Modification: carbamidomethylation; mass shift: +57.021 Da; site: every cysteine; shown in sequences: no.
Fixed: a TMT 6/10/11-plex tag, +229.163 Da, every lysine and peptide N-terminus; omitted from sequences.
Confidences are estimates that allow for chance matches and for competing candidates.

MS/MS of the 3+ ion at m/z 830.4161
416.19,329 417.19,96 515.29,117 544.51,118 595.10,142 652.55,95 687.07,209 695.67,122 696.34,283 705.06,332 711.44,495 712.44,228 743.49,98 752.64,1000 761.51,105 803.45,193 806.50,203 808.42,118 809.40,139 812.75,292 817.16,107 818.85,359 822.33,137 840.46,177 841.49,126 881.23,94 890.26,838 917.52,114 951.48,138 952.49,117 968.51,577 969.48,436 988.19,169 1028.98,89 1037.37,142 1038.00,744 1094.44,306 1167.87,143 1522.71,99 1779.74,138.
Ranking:
1. QTSEGANSTTDSIQEPVVLFH (very likely)
Molecular formula: C104[13C]4H170N27[15N]O39; Theoretical neutral mass: 2488.2285 Da; Error: -0.8 ppm; Matched intensity: 70%; Backbone bonds with an ion: 11 of 20; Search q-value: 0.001; Protein: Msx2-interacting protein (SPEN, Q96T58); Measured neutral mass: 2488.226 Da; Specificity: one end was not made by the enzyme
Peak annotations:
m/z 416.19: y3
m/z 515.29: y4
m/z 711.44: y6
m/z 840.46: y7
m/z 968.51: y8
m/z 743.49: y13²⁺
m/z 803.45: b6
m/z 917.52: b7
m/z 705.06: b12²⁺
m/z 761.51: b13²⁺
m/z 890.26: b15²⁺
m/z 988.19: b17²⁺
m/z 1038.00: b18²⁺
m/z 1094.44: b19²⁺
m/z 1167.87: b20²⁺
m/z 951.48: y8-NH3
m/z 652.55: b11-H2O²⁺
m/z 752.64: b13-H2O²⁺
m/z 1028.98: b18-H2O²⁺ or b18-NH3²⁺
m/z 417.19: y3 13C
m/z 712.44: y6 13C
m/z 969.48: y8 13C

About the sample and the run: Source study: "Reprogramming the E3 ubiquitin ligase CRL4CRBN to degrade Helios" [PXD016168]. This sample is of Homo sapiens origin. Recorded for this sample: run type: fraction series; strain: Jurkat; material: cells; health: T-cell acute lymphoblastic leukemia cell line; time: 4 hours; tmt channels: vehicle (DMSO) x3, ALV1 1 µM, ALV2 1 µM; fraction: 1. For digestion, trypsin was used. Tandem mass spectra were obtained on Orbitrap Fusion Lumos by means of CID fragmentation. Expect fragment mass errors of up to 0.5 m/z.